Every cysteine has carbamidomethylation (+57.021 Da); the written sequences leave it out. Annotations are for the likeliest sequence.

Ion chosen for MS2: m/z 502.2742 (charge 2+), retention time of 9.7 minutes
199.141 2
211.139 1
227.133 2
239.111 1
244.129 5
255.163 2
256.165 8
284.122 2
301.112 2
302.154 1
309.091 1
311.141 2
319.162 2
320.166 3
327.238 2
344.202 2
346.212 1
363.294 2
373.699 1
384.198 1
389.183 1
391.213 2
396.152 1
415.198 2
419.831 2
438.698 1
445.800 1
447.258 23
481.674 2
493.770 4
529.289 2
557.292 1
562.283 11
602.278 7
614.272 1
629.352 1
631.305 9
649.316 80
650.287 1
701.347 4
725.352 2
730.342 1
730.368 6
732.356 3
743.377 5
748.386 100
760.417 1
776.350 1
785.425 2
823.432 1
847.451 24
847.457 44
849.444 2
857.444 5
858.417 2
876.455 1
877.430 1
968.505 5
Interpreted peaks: 244.129 -> y2-H2O, 256.165 -> b3, 319.162 -> y3, 447.258 -> y4, 557.292 -> b6, 562.283 -> y5, 631.305 -> y6-H2O, 649.316 -> y6, 730.368 -> y7-H2O, 748.386 -> y7, 847.451 -> y8, 857.444 -> b9
Suggested sequence: GVVVSDKGDK (confidence 0.99)
Precursor error: -0.7 ppm
Bond coverage: 7 of 9
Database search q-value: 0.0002
Neutral mass: 1002.534 Da
Specificity: one end was not made by the enzyme

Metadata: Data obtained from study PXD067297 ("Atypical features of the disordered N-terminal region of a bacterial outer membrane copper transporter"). Organism: Caulobacter vibrioides NA1000. Conditions of this sample: strain: NA1000; medium: PYE. Digested with trypsin. What were the spectra measured on? timsTOF Pro.